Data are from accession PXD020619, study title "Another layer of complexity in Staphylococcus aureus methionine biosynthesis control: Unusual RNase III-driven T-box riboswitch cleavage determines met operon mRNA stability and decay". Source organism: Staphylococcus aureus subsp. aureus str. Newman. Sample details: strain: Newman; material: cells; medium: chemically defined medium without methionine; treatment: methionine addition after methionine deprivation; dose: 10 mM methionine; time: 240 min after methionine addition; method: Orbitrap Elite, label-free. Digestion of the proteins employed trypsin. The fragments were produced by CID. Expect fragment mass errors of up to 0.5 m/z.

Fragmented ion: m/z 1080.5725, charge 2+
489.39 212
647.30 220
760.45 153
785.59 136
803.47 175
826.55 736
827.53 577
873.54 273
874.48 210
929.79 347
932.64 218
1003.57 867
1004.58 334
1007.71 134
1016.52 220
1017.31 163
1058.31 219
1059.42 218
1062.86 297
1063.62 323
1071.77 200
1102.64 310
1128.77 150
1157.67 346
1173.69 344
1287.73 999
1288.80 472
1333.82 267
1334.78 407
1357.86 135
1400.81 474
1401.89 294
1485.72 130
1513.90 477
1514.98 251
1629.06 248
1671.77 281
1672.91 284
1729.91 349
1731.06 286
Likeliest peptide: [Carbamidomethyl]-MNKTDLINAVAEQADLTKK (favoured, 65%) or something unlisted (outside chance, 35%)
Precursor neutral mass: 2159.130 Da
Fragment assignments:
m/z 489.39: y4
m/z 647.30: b5
m/z 760.45: b6
m/z 785.59: y7-H2O
m/z 803.47: y7
m/z 873.54: b7
m/z 929.79: y17++
m/z 932.64: y8
m/z 1003.57: y9
m/z 1004.58: y9 iso1
m/z 1007.71: b18++
m/z 1071.77: precursor-H2O++
m/z 1102.64: y10
m/z 1157.67: b10
m/z 1173.69: y11
m/z 1287.73: y12
m/z 1288.80: y12 iso1
m/z 1357.86: b12
m/z 1400.81: y13
m/z 1401.89: y13 iso1
m/z 1485.72: b13
m/z 1513.90: y14
m/z 1514.98: y14 iso1
m/z 1629.06: y15
m/z 1671.77: b15
m/z 1672.91: b15 iso1
m/z 1729.91: y16
m/z 1731.06: y16 iso1